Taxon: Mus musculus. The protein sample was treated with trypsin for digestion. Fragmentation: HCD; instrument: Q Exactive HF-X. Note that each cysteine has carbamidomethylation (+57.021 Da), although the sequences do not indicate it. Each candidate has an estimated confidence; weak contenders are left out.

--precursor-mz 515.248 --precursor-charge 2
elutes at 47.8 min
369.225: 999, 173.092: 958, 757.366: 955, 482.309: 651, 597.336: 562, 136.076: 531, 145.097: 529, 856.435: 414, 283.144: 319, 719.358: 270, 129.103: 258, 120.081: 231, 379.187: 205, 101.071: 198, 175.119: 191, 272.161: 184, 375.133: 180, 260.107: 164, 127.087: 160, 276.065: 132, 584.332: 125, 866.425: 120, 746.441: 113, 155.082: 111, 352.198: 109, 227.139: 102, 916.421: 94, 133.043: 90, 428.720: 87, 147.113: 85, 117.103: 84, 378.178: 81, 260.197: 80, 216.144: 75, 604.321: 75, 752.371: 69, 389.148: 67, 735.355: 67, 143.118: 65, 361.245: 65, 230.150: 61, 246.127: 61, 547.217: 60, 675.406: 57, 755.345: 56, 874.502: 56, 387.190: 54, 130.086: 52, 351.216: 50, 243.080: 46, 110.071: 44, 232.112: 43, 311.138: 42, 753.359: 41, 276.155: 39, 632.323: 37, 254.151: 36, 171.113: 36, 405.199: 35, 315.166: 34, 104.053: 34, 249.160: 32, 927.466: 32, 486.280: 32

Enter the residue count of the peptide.
Length: 8 residues.

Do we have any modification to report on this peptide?
No.

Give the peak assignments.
{"147.11": "y1 +K", "276.16": "y2 +E", "405.20": "y3 +E", "632.32": "y5 +NI", "719.36": "y6 +S", "866.43": "y7 +F", "311.14": "b2 +YF", "129.10": "y1-H2O", "130.09": "y1-NH3", "387.19": "y3-H2O", "283.14": "a2", "120.08": "F immonium", "136.08": "Y immonium"}

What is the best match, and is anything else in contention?
YFSNIEEK
Confidence: 0.99
Other contenders: none in contention
Probable second peptide in the scan: TAVCDIPPR (2+, m/z 514.76): b2 173.09, y1 175.12, b3 272.16, y3 369.23, y4 482.31, b5 547.22, y5 597.34, y6 757.37, y7 856.44, y8 927.47